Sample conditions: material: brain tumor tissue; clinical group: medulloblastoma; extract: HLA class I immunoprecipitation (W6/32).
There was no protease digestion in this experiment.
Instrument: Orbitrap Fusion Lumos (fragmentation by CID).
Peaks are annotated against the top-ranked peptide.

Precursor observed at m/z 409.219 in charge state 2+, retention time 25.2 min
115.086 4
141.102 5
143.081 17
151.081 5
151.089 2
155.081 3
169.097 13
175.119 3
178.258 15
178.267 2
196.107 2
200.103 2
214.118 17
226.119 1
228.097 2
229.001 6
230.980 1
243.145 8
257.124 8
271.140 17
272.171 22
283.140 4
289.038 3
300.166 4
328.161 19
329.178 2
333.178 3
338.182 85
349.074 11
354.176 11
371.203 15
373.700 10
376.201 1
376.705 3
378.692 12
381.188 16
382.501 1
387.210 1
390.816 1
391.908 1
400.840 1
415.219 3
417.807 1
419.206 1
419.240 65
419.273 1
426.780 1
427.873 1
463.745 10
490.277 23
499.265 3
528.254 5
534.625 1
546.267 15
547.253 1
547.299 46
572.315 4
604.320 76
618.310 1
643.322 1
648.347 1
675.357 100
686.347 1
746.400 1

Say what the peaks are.
a2 115.086
b2 143.081
y1 175.119
b3-H2O 196.107
int(AAG) 200.103
b3 214.118
a4 243.145
int(AAGG) 257.124
b4 271.140
y2 272.171
a5 300.166
b5 328.161
y7 2+ 338.182
y8 2+ 373.700
b6-H2O 381.188
y3 419.240
y4 490.277
b7-H2O 528.254
b7 546.267
y5 547.299
y6 604.320
b8 643.322
y7 675.357
y8 746.400

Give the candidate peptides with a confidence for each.
AAAGGAFPR
Confidence: 98%

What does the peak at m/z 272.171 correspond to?
m/z 272.171 is y2: the last 2 residues (PR), charge 1+.

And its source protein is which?
Sortilin (SORT1, Q99523), residues 63 to 71.

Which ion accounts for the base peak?
The ion y7 accounts for m/z 675.357: the last 7 residues (AGGAFPR), charge 1+.